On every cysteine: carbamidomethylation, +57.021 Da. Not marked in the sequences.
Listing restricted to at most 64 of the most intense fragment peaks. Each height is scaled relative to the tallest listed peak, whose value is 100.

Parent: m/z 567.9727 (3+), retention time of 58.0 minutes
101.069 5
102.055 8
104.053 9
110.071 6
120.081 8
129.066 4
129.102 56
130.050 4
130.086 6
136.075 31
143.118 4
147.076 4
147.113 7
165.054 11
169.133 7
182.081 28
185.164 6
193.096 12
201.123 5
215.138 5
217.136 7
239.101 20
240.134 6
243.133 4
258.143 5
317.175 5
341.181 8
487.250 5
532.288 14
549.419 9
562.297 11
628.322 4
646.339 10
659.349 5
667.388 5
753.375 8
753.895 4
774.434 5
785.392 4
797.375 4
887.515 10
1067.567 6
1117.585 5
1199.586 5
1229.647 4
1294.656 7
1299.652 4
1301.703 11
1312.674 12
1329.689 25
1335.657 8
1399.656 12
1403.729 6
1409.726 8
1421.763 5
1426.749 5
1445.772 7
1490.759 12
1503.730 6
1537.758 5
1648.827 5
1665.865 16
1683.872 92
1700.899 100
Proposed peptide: QQKAETELKELEQK (confidence 90%)
Modifications: none
Elemental formula: C72H124N20O27
Monoisotopic mass: 1700.8945 Da
Backbone bonds with an ion: 6 of 13
Protein: Myosin-11 (Myh11, O08638)
Precursor neutral mass: 1700.896 Da
Residues the ladder does not order: A4-E7, E10-Q13
Peak annotations:
147.113 → y1 +K
646.339 → y5
774.434 → y6 +K
887.515 → y7 +L
659.349 → y11^2
1445.772 → y12 +K
129.102 → y1-18
130.086 → y1-17
258.143 → y2-17
628.322 → y5-18
797.375 → b7-18
1409.726 → b12-18
101.069 → a1
562.297 → p-17^3
102.055 → imm E

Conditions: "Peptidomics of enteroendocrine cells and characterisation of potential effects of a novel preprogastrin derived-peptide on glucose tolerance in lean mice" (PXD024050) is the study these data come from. Source species: Mus musculus. The peptides were not produced by a protease digestion step. Spectra were acquired on Q Exactive.